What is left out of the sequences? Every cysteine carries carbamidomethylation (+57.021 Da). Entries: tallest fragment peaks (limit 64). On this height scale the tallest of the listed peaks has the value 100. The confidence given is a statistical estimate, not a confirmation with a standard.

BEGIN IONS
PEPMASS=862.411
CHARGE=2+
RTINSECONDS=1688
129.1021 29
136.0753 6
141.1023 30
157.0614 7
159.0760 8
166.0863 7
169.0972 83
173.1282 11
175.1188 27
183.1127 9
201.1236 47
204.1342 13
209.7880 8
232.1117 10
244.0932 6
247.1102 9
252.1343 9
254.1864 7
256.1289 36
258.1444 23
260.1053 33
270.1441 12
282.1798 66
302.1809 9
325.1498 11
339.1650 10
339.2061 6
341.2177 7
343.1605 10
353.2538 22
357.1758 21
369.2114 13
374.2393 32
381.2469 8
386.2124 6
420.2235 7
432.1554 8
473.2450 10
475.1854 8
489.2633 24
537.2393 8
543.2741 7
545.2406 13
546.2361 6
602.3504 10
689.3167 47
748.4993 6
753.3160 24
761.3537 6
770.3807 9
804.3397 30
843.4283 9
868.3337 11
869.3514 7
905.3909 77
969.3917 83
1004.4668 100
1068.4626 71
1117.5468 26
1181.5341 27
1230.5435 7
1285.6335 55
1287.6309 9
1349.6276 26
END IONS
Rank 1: LSSSPAIVTDSESGAM[Oxidation]R
P(correct): 99%
Formula: C69H118N20O29S | Calculated monoisotopic mass: 1722.8094 Da | Bond coverage: 9 of 16 | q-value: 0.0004 | Organism: Phaeodactylum tricornutum
Labelled peaks: y9+ 969.3917, y9-CH4SO+ 905.3909, y10+ 1068.4626, int PAI 282.1798, y13-CH4SO+ 1285.6335, b2+ 201.1236, y7-CH4SO+ 689.3167, int SPA 256.1289, y8-CH4SO+ 804.3397, y11+ 1181.5341, y1+ 175.1188, y13+ 1349.6276, y11-CH4SO+ 1117.5468, y7+ 753.3160, b4-H2O+ 357.1758, int SPAI 369.2114, b3-H2O+ 270.1441, a2+ 173.1282, y8+ 868.3337, int SSPA 343.1605, y5-CH4SO+ 473.2450, b2-H2O+ 183.1127, int PAIV 381.2469, y5+ 537.2393, b6+ 543.2741, y4-CH4SO+ 386.2124

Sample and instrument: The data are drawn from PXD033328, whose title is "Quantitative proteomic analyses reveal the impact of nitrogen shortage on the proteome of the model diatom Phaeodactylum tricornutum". Species sampled: Phaeodactylum tricornutum. Recorded for this sample: strain: Pt1 CCMP2561; material: cells; time: 7 days. Digested with trypsin. Instrument: Q Exactive HF; fragmentation: HCD.